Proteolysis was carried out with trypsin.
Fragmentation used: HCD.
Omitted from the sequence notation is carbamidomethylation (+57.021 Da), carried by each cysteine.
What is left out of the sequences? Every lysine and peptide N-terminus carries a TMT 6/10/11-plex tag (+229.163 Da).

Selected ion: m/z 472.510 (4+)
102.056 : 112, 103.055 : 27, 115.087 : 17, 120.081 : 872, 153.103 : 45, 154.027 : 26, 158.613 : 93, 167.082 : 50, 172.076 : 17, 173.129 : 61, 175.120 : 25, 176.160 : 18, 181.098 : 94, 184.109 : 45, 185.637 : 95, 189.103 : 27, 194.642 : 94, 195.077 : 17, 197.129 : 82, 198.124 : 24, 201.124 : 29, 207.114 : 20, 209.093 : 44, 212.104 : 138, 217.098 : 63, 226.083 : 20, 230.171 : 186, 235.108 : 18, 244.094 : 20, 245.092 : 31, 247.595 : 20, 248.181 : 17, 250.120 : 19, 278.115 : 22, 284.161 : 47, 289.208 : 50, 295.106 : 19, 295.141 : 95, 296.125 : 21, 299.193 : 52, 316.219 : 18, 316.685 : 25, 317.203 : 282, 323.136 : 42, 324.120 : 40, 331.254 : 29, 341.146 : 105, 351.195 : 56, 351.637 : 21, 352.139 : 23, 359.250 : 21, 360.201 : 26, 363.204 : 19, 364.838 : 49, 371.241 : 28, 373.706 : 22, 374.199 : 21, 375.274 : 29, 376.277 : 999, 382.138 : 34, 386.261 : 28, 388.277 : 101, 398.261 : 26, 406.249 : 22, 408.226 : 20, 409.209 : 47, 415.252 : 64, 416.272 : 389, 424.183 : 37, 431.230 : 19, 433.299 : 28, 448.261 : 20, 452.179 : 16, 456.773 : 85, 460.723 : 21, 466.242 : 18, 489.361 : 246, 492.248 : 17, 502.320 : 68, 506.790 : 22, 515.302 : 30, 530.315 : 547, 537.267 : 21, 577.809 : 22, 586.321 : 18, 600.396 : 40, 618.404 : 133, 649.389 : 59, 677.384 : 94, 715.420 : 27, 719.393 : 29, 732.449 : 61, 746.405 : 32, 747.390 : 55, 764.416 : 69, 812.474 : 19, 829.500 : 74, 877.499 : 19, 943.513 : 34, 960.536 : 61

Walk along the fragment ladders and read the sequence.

With a charge of 4+, the precursor at m/z 472.510 amounts to 1886.011 Da as a neutral molecule.

y-ion ladder, read starting at the C-terminus, from H2O plus a proton (19.018):
y1 376.277: +357.259 = K(+229.16)
y2 489.361: +113.084 = L/I
y3 618.404: +129.043 = E
y4 732.449: +114.045 = N
y5 829.500: +97.051 = P
The gap from the last y ion to the whole peptide (MH+) is 1057.52, which corresponds to a gap that this step does not resolve

b series (read from the N-terminus; start 1.007, a proton):
b1 317.203: +316.196 = S with the terminal +229.16
b2 416.272: +99.069 = V
b3 530.315: +114.043 = N
b4 677.384: +147.069 = F
b5 764.416: +87.032 = S
b6 877.499: +113.083 = L/I

The complement of y 829.500 lies 181.03 from b 877.499: T(+79.97)

For the matched peptide, SVNFSLT(+79.97)PNEIK, the calculated mass is 1885.996 Da. Telling L from I takes more than these masses.

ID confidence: confident
Peak identities: 376.277 -> y1 +K, 489.361 -> y2 +I, 618.404 -> y3 +E, 732.449 -> y4 +N, 829.500 -> y5 +P, 415.252 -> y5^2, 317.203 -> b1 +S, 416.272 -> b2 +V, 530.315 -> b3 +N, 677.384 -> b4 +F, 764.416 -> b5 +S, 877.499 -> b6 +L, 359.250 -> y1-NH3, 600.396 -> y3-H2O, 715.420 -> y4-NH3, 812.474 -> y5-NH3, 406.249 -> y5-H2O^2, 456.773 -> y6-H3PO4^2, 398.261 -> b2-H2O, 746.405 -> b5-H2O, 747.390 -> b5-NH3, 960.536 -> b7-H3PO4, 289.208 -> a1, 388.277 -> a2, 502.320 -> a3, 649.389 -> a4, 173.129 -> int SL-CO, 184.109 -> int PN-CO, 201.124 -> int SL, 207.114 -> int FS-CO, 212.104 -> int PN, 217.098 -> int FS-H2O, 226.083 -> int NE-H2O, 235.108 -> int FS, 244.094 -> int NE, 295.106 -> int LT(+79.97), 323.136 -> int PNE-H2O, 341.146 -> int PNE, 382.138 -> int SLT(+79.97), 102.056 -> imm(E), 120.081 -> imm(F), 230.171 -> tag ion